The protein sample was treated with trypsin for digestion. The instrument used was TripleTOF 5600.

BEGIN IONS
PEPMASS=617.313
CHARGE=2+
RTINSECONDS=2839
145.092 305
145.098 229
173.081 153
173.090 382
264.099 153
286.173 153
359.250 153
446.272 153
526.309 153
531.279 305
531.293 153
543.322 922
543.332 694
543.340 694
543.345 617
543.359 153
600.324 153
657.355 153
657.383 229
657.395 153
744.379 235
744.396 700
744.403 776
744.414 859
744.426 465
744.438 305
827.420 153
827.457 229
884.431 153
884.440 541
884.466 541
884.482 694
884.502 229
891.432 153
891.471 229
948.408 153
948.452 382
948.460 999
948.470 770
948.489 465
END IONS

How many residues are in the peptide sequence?
12 amino acid residues.

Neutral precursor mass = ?
In daltons, 1232.611, from (m/z − 1.00728) × 2.

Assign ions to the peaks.
446.272: y4 | 543.322: y5 | 657.355: y6 | 744.403: y7 | 891.432: y8 | 948.460: y9 | 531.279: y10++ | 173.090: b2 | 286.173: b3 | 526.309: y5-NH3 | 145.098: a2

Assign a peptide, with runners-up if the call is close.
{"TALGM[Oxidation]SNPSALR": "very high, 99%"}

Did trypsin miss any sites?
There are none.

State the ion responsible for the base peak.
m/z 948.460 is labelled y9, which refers to the last 9 residues (GMSNPSALR), charge 1+.